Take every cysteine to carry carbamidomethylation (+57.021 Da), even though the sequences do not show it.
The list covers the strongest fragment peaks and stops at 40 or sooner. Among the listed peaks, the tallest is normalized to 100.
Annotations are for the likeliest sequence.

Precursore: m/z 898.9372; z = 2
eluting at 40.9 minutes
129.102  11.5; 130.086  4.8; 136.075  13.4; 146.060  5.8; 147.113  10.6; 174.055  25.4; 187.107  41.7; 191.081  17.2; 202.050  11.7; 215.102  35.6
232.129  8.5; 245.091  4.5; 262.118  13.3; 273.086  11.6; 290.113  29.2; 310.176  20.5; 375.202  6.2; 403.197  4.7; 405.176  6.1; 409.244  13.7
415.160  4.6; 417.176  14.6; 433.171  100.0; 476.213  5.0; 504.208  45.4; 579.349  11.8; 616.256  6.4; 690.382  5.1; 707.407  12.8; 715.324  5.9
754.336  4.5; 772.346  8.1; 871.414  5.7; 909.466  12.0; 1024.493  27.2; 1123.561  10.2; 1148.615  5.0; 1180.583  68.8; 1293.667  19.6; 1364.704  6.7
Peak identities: 147.11 = y(1) | 310.18 = y(2) | 409.24 = y(3) | 579.35 = y(5) | 707.41 = y(6) | 909.47 = y(8) | 1024.49 = y(9) | 1123.56 = y(10) | 1180.58 = y(11) | 1293.67 = y(12) | 1364.70 = y(13) | 215.10 = b(2) | 433.17 = b(3) | 504.21 = b(4) | 129.10 = y(1)-H2O | 130.09 = y(1)-NH3 | 690.38 = y(6)-NH3 | 415.16 = b(3)-H2O | 187.11 = a(2) | 405.18 = a(3) | 476.21 = a(4) | 262.12 = int W[Dioxidation]A-CO | 290.11 = int W[Dioxidation]A | 403.20 = int W[Dioxidation]AI | 136.08 = imm. Y
Peptide: DVW[Dioxidation]AIGVDSDQGLVYK, probability 90%
PTMs: dioxidation on W3 | Chemical formula: C80H121N19O28 | Calculated mass: 1795.8628 Da | Bond coverage: 12 of 15 | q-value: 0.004 | Protein: Basic membrane protein family protein (COPRO5265_0859, B5Y8V0) | Taxon: Coprothermobacter proteolyticus | Measured neutral mass: 1795.860 Da

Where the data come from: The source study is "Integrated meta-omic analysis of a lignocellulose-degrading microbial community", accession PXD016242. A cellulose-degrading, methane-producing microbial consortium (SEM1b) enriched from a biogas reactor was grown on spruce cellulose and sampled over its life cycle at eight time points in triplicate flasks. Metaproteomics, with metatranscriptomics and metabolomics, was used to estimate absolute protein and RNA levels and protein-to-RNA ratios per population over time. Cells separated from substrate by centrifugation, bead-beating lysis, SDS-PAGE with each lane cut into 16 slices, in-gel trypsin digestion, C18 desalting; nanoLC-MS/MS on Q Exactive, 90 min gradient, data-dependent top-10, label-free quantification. Conditions of this sample: organism: SEM1b microbial consortium (Ruminiclostridium thermocellum, Coprothermobacter proteolyticus, Methanothermobacter thermautotrophicus and others); material: cells from culture; medium: spruce cellulose medium; time: 13 h. Digestion of the proteins employed trypsin. Spectra from Q Exactive, fragmentation method HCD.